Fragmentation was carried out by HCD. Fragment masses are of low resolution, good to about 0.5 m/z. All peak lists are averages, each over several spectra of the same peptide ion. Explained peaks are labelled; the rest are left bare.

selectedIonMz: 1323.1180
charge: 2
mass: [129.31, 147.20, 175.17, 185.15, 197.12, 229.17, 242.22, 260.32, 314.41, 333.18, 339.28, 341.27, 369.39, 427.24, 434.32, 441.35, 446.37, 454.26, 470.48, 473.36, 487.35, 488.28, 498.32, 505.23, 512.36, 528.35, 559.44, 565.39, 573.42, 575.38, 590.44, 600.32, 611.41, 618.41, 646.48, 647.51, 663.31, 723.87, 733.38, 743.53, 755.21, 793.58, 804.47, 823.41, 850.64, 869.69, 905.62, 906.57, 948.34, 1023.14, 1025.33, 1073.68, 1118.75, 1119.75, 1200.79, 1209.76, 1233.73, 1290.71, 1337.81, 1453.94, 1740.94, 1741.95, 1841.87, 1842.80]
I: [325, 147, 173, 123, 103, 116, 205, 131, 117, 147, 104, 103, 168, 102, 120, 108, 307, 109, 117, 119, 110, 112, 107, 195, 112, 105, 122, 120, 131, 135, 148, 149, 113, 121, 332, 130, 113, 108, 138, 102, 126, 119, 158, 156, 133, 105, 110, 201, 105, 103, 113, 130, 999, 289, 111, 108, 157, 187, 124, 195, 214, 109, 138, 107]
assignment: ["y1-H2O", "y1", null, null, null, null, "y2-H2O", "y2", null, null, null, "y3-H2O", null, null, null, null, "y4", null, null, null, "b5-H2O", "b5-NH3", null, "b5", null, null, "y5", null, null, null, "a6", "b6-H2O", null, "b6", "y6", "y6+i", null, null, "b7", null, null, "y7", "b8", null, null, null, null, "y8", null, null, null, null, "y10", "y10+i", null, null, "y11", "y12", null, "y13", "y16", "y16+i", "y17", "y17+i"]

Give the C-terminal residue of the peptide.
That is lysine (K).

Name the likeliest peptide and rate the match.
1. ATGM[Oxidation]QIDATGDDYGDPDLFSISVIK (firm)

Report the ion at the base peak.
m/z 1118.75 is labelled y10, which refers to the last 10 residues (PDLFSISVIK), charge 1+.

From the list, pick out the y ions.
y1, y2, y4, y5, y6, y7, y8, y10, y11, y12, y13, y16 and y17.

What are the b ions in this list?
b5, b6, b7 and b8.